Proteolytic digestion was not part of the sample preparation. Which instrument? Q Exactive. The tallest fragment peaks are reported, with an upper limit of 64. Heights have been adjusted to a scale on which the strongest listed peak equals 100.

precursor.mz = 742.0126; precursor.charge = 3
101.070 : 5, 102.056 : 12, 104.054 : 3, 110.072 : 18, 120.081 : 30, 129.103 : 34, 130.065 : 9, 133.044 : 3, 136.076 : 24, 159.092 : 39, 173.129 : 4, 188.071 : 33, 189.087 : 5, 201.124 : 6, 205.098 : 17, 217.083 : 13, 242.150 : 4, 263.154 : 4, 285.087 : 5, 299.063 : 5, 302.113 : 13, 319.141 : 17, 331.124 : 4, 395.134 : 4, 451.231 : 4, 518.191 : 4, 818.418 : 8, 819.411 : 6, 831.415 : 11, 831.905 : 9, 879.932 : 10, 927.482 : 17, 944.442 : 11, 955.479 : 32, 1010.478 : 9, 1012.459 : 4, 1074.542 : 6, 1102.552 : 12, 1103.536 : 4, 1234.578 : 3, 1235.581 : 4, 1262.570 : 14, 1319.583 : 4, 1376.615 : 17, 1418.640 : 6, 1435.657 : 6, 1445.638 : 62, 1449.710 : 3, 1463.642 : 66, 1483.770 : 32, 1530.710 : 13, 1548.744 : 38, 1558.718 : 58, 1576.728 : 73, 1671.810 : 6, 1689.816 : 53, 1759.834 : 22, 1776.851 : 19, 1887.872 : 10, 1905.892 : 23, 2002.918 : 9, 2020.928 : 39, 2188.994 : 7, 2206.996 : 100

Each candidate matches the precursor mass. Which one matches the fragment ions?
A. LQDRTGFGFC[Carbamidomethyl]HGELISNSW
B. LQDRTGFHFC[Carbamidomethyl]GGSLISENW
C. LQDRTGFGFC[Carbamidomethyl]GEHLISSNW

Answer: B, LQDRTGFHFC[Carbamidomethyl]GGSLISENW. Matching b and y ions: 6 for A, 15 for B and 6 for C.

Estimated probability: 99%
Peaks accounted for: 101.070 -> imm(Q), 102.056 -> imm(E), 110.072 -> imm(H), 120.081 -> imm(F), 133.044 -> imm(C(cam)), 159.092 -> imm(W), 173.129 -> int. SL-CO, 189.087 -> int. SE-CO, 201.124 -> int. SL, 205.098 -> y1, 217.083 -> int. SE, 242.150 -> b2, 302.113 -> y2-NH3, 319.141 -> y2, 331.124 -> int. SEN, 518.191 -> y4-NH3, 818.418 -> b7, 879.932 -> b16-H2O++, 927.482 -> a8, 944.442 -> y9-H2O, 955.479 -> b8, 1010.478 -> b18++, 1074.542 -> a9, 1102.552 -> b9, 1234.578 -> a10, 1235.581 -> a10 isotope, 1262.570 -> b10, 1319.583 -> b11, 1376.615 -> b12, 1435.657 -> a13, 1445.638 -> b13-H2O, 1463.642 -> b13, 1548.744 -> a14, 1558.718 -> b14-H2O, 1576.728 -> b14, 1671.810 -> b15-H2O, 1689.816 -> b15, 1759.834 -> b16-NH3, 1776.851 -> b16, 1887.872 -> b17-H2O, 1905.892 -> b17, 2002.918 -> b18-NH3